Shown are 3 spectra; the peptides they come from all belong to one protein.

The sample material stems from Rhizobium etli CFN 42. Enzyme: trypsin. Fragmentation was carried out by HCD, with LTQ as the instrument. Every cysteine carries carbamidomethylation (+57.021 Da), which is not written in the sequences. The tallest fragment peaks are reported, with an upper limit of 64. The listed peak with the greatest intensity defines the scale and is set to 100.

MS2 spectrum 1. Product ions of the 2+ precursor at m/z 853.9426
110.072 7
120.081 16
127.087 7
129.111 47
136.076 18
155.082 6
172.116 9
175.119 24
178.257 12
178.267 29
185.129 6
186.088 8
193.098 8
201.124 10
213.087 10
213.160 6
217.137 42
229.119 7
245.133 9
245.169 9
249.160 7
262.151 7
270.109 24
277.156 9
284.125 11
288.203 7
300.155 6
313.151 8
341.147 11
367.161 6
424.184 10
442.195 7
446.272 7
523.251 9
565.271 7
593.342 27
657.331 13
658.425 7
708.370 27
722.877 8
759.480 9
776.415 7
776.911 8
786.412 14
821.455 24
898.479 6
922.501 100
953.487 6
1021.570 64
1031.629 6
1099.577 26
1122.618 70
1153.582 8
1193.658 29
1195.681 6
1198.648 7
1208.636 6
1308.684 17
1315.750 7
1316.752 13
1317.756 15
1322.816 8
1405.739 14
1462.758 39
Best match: MIGPDATVTLDFALSR
ID confidence: secure
Fragment assignments:
ion	m/z
y8	922.501
y10	1122.618
y9	1021.570
a2	217.137
y14	1462.758
y11	1193.658
y5	593.342
y6	708.370
internal-GPD	270.109
y7	821.455
y1	175.119
y12	1308.684
F immonium	120.081
y13	1405.739
internal-PDA	284.125
internal-GPDA	341.147
internal-PD	213.087
internal-TV	201.124
b2	245.133
y14-H2O^2	722.877
internal-GP-CO	127.087
y2	262.151
y4	446.272
internal-LD	229.119
internal-AL	185.129
internal-GP	155.082

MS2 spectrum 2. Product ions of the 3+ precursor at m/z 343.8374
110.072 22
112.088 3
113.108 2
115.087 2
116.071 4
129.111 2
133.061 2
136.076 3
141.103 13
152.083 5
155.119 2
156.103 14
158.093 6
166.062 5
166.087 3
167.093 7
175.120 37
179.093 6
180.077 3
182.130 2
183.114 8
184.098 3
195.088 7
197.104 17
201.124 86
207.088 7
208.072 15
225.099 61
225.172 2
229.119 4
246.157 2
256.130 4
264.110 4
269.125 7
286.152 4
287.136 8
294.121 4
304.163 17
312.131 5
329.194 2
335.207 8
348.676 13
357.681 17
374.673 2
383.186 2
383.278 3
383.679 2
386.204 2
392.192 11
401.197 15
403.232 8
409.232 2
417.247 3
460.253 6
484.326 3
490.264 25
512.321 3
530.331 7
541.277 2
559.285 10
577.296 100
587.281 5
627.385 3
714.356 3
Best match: DISHSSVER
ID confidence: secure
Fragment assignments:
ion	m/z
y5	577.296
a2	201.124
internal-SH	225.099
y1	175.120
y4	490.264
H immonium	110.072
y2	304.163
y6^2	357.681
internal-SH-CO	197.104
y7^2	401.197
y6-H2O^2	348.676
y7-H2O^2	392.192
y5-H2O	559.285
y2-NH3	287.136
y3	403.232
internal-SH-H2O	207.088
y1-NH3	158.093
internal-SHS	312.131
internal-SHS-H2O	294.121
y2-H2O	286.152
b2	229.119
y6	714.356
R-NH3 immonium	112.088
y3-NH3	386.204

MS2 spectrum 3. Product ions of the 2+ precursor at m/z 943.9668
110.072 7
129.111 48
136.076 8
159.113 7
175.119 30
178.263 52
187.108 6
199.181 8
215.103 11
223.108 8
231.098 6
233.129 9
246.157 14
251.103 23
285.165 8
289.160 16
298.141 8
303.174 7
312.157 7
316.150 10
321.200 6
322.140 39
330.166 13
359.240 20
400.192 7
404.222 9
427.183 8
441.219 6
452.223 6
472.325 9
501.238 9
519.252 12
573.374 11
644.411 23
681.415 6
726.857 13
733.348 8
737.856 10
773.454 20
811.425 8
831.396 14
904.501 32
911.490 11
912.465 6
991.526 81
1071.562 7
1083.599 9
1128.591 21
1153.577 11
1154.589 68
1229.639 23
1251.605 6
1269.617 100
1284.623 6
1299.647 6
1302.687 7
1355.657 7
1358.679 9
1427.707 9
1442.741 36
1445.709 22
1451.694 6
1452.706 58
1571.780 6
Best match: SYALPAMENVALWHER
ID confidence: secure
Fragment assignments:
ion	m/z
y12	1452.706
b3	322.140
y1	175.119
b2	251.103
y12^2	726.857
y9	1153.577
y6	811.425
a2	223.108
Y immonium	136.076
H immonium	110.072
y11	1355.657
y10	1284.623
y3	441.219

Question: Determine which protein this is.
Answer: Adenylosuccinate lyase (purB, Q2K7Y3).

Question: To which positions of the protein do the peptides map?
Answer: SYALPAMENVALWHER (289-304), DISHSSVER (305-313), MIGPDATVTLDFALSR (314-329).

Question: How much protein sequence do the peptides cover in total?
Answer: 9% of the protein: 41 of 435 residues.